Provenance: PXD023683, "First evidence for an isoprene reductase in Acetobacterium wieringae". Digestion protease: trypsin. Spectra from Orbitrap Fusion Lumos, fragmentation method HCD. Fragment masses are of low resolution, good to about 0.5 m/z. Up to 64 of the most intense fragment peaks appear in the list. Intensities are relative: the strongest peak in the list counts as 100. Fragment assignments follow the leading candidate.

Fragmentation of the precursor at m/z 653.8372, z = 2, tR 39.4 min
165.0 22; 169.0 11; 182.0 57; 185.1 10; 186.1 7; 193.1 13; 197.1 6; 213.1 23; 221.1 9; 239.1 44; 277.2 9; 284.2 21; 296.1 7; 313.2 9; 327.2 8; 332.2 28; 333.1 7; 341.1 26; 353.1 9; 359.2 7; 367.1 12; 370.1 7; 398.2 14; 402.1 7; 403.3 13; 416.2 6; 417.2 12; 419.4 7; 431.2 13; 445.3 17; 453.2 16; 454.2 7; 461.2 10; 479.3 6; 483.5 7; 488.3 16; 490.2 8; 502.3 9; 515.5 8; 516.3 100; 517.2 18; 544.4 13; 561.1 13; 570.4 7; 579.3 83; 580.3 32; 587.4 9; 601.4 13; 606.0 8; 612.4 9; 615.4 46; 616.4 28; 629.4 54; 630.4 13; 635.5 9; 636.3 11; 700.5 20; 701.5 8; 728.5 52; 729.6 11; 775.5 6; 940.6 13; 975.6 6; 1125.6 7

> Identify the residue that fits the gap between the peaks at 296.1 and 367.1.
The gap amounts to 71.0; the matching residue is alanine (A) at residue mass 71.0.

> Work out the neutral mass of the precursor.
M = (m/z − 1.00728) × 2 = 1305.660 Da.

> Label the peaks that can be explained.
182.0 y1 +Y | 239.1 y2 +G | 296.1 y3 +G | 367.1 y4 +A | 579.3 y6 +PD | 197.1 b2 +VP | 431.2 b4 +AY | 544.4 b5 +L | 615.4 b6 +A | 728.5 b7 +I | 940.6 b9 +PD | 1125.6 b12 +AGG | 221.1 y2-H2O | 169.0 a2 | 403.3 a4 | 516.3 a5 | 587.4 a6 | 700.5 a7 | 580.3 y6+i | 729.6 b7+i

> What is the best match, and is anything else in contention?
VPAYLAIPDAGGY (99%)

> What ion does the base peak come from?
Ion a5 is the peak at m/z 516.3: the first 5 residues (VPAYL), charge 1+, minus CO.

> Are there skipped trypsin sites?
Zero.